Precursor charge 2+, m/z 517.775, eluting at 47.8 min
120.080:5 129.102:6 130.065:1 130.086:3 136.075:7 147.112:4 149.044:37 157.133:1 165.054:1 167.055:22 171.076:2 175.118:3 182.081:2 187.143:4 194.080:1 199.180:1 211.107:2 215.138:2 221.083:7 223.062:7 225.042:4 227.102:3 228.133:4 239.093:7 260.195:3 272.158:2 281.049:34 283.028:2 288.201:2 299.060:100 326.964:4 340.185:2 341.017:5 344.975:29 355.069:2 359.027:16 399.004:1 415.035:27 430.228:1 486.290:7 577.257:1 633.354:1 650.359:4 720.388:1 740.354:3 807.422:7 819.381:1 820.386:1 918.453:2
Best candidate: VQSSFPEIK
Match confidence: 90%
PTMs: none
Elemental formula: C47H75N11O15
Share of listed intensity explained: 11%
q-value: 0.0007
Protein match: Microtubule-associated protein (Map4, A0A0G2JFH2)
Protein's organism: Mus musculus
Neutral mass: 1033.535 Da
Order not shown by the fragments: V1-Q2, P6-E7
Identified fragments: 147.112 -> y1 +K, 260.195 -> y2 +I, 486.290 -> y4 +PE, 633.354 -> y5 +F, 720.388 -> y6 +S, 807.422 -> y7 +S, 228.133 -> b2 +VQ, 129.102 -> y1-H2O, 130.086 -> y1-NH3, 918.453 -> y8-NH3, 211.107 -> b2-NH3, 120.080 -> imm F

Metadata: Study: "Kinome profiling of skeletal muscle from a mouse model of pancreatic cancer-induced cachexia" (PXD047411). Organism: Mus musculus. Conditions of this sample: strain: C57BL/6J; material: quadriceps muscle; extract: multiplexed kinase inhibitor bead enrichment. The peptides come from proteins digested with trypsin. The spectra come from Q Exactive HF, and fragmentation was by HCD.